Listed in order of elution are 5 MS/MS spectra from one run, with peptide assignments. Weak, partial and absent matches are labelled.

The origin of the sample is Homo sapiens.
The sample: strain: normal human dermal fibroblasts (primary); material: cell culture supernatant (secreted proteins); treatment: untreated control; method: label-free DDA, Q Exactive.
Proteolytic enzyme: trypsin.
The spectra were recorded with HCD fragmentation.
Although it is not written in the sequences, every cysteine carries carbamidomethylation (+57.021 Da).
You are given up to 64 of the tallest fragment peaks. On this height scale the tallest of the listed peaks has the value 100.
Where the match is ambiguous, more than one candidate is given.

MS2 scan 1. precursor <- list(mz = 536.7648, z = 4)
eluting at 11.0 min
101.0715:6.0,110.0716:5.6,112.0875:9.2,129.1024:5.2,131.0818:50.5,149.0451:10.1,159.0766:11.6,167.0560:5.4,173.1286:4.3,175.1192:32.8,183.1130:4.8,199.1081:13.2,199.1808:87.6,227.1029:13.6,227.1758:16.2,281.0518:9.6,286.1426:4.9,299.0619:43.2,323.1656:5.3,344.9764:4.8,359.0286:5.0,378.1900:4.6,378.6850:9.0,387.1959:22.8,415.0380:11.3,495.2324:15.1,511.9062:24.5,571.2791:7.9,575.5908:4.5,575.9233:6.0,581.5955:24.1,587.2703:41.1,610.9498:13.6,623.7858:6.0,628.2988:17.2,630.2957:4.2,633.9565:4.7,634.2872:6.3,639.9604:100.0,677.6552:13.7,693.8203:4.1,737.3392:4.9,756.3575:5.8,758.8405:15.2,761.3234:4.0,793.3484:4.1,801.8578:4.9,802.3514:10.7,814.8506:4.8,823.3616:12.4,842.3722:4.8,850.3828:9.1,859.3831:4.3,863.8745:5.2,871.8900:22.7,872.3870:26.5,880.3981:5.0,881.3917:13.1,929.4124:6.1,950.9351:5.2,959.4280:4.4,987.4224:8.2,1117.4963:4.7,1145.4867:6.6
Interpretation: IISAPEMRQESEQGPCRR (almost certain)
Formula: C86H146N30O30S2 | Error: +1.8 ppm | Taxon: Homo sapiens | Residues the ladder does not order: P5-E6, M7-R8, Q9-E10, S11-E12, G14-R17
Identified fragments:
639.9604  y16³⁺
199.1808  a2
131.0818  SA-CO internal
587.2703  y14³⁺
175.1192  y1
872.3870  y14-NH3²⁺ 13C
511.9062  y12³⁺
387.1959  y6²⁺
871.8900  y14-NH3²⁺
628.2988  y5-NH3
227.1758  b2
758.8405  y12-NH3²⁺
495.2324  y8²⁺
677.6552  y17³⁺
227.1029  PE internal
610.9498  y15³⁺
199.1081  PE-CO internal
823.3616  y13-NH3²⁺
159.0766  SA internal
112.0875  imm(R-NH3)
378.6850  y6-NH3²⁺
571.2791  y4-NH3
623.7858  y10²⁺
101.0715  imm(Q)
756.3575  y6-NH3
323.1656  y5²⁺
880.3981  y14²⁺
286.1426  y4-NH3²⁺
959.4280  y16²⁺

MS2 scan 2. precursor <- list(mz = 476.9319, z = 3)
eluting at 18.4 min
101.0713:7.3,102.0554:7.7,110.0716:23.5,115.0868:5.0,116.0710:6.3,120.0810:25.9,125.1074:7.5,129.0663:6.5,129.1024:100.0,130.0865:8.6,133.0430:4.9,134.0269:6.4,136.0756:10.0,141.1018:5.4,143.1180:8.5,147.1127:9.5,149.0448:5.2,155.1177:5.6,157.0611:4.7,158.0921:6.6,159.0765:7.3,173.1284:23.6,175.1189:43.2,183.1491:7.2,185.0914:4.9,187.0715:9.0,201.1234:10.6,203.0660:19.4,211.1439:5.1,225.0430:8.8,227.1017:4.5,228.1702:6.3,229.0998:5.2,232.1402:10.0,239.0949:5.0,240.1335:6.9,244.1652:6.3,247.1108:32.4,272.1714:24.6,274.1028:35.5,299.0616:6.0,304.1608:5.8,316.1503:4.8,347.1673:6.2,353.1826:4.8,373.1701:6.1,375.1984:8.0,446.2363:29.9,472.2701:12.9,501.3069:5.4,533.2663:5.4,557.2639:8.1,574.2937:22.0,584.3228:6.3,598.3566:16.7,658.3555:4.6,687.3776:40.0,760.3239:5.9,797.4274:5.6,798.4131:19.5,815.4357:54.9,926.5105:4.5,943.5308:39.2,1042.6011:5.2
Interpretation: LSDAVKQLQAAER (almost certain)
Formula: C60H105N19O21 | Error: +0.4 ppm | Taxon: Homo sapiens | Residues the ladder does not order: none
Identified fragments:
815.4357  y7
175.1189  y1
687.3776  y6
943.5308  y8
274.1028  SDA internal
446.2363  y4
173.1284  a2
574.2937  y5
798.4131  y7-NH3
203.0660  SD internal
472.2701  y8²⁺
201.1234  b2
187.0715  DA internal
557.2639  y5-NH3
375.1984  y3
102.0554  imm(E)
101.0713  imm(Q)
159.0765  DA-CO internal
158.0921  y1-NH3
228.1702  VK internal
373.1701  SDAV internal
304.1608  y2
797.4274  y7-H2O
1042.6011  y9
316.1503  b3
658.3555  y12²⁺
926.5105  y8-NH3

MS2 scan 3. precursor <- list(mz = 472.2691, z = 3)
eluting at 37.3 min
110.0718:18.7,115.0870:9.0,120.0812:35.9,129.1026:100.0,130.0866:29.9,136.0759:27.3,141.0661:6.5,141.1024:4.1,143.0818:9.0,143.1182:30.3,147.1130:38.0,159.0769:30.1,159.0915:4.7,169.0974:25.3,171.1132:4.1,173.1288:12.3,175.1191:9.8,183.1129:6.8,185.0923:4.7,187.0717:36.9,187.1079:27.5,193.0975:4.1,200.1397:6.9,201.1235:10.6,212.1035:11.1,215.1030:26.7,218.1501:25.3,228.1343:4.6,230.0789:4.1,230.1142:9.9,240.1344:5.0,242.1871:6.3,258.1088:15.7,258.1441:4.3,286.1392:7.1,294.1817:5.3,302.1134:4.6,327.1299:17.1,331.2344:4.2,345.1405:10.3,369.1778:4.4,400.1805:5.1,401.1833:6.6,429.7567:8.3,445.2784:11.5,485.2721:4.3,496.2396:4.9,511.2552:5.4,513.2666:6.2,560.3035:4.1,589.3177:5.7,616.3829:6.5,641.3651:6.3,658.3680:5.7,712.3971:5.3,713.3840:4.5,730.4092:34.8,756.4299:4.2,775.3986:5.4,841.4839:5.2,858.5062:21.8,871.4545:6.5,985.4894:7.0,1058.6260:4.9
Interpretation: VDAASLKGLN(+0.98)NLAK (more likely than not); or VDAASLKGLNN(+0.98)LAK (less likely)
Taxon: Homo sapiens
Identified fragments (best match):
129.1026  y1-H2O
147.1130  y1
730.4092  y7
130.0866  y1-NH3
187.1079  a2
215.1030  b2
218.1501  y2
858.5062  y8
258.1088  DAA internal
445.2784  y4
212.1035  AAS-H2O internal
201.1235  y2-NH3
345.1405  DAAS internal
230.1142  AAS internal
429.7567  y8²⁺
286.1392  b3
200.1397  y2-H2O
658.3680  y13²⁺
841.4839  y8-NH3
400.1805  GLN(+0.98)N internal
1058.6260  y10
713.3840  y7-NH3
258.1441  a3
331.2344  y3
560.3035  y5

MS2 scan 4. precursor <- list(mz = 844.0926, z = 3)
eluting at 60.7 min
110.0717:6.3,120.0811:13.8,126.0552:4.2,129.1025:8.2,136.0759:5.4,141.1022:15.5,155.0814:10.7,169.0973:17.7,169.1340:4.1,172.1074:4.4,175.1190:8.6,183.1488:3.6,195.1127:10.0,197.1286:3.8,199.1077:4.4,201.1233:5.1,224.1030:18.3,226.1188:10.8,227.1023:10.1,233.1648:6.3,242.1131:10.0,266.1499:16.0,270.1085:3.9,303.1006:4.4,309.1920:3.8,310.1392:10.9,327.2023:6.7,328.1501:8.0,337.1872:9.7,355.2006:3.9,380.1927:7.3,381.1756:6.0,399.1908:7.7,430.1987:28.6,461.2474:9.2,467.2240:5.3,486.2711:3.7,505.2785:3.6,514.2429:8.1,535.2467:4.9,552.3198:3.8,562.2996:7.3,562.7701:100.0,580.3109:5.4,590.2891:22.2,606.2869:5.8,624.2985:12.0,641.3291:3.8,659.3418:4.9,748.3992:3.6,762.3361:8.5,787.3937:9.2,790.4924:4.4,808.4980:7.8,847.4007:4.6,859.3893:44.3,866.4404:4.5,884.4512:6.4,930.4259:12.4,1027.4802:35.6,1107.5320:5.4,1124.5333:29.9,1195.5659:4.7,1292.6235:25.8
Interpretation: LFPETAPGAPGSIPAPPAPGDEAAGSR (highly likely)
Formula: C112H172N30O37 | Error: +2.4 ppm | Taxon: Homo sapiens | Residues the ladder does not order: L1-A6, P7-A9, P10-I13, G20-D21, A23-S26
Identified fragments:
562.7701  y12²⁺
859.3893  y9
1027.4802  y11
1124.5333  y12
430.1987  y9²⁺
1292.6235  y14
590.2891  y6
224.1030  PGS-H2O internal
169.0973  AP internal
266.1499  PAP internal
141.1022  AP-CO internal
120.0811  imm(F)
930.4259  y10
310.1392  PET-H2O internal
226.1188  APG internal
155.0814  PG internal
227.1023  PE internal
242.1131  PGS internal
195.1127  PP internal
337.1872  APPA internal
461.2474  y5
175.1190  y1
762.3361  y8
514.2429  y11²⁺
328.1501  PET internal
380.1927  PGAPG internal
884.4512  b9
233.1648  a2
467.2240  PGAPGS internal
201.1233  SI internal
659.3418  b6
1195.5659  y13
866.4404  b9-H2O
199.1077  PE-CO internal
270.1085  PGD internal
355.2006  PGSI internal
641.3291  b6-H2O

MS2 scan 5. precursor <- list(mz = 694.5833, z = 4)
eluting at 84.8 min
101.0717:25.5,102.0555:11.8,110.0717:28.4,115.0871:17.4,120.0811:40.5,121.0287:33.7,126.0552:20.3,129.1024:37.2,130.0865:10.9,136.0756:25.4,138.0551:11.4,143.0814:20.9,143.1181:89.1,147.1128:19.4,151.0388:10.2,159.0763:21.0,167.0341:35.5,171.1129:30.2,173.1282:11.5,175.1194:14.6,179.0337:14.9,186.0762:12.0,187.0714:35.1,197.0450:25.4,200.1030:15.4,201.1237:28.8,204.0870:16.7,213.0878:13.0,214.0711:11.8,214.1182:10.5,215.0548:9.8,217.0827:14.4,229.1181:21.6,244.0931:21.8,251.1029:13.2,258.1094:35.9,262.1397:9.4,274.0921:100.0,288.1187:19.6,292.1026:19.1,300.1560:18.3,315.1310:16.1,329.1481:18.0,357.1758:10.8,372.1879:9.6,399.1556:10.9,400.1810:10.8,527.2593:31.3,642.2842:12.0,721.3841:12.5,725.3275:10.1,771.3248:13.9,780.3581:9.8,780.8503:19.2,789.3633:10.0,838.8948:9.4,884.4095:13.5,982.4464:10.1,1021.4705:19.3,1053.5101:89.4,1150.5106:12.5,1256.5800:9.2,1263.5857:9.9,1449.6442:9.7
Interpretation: GLIDAAAAQ(+0.98)TDAVQDALEHLEDHQDK (more likely than not); or GLIDAAAAQTDAVQDALEHLEDHQDK picked at isotope +1 (less likely)
Taxon: Homo sapiens
Identified fragments (best match):
143.1181  a2
129.1024  y1-H2O
258.1094  DAA internal
527.2593  y4
171.1129  b2
110.0717  imm(H)
101.0717  imm(Q)
288.1187  TDA internal
147.1128  y1
1021.4705  y8
780.8503  y13-NH3²⁺
300.1560  IDA internal
315.1310  QDA internal
771.3248  y6
884.4095  y7
1150.5106  y9
642.2842  y5
102.0555  imm(E)
130.0865  y1-NH3
214.1182  AAA internal
982.4464  y17²⁺
725.3275  y12²⁺
789.3633  y13²⁺
1263.5857  y10
780.3581  y13-H2O²⁺
1449.6442  y12
372.1879  y3-H2O
838.8948  y14²⁺
262.1397  y2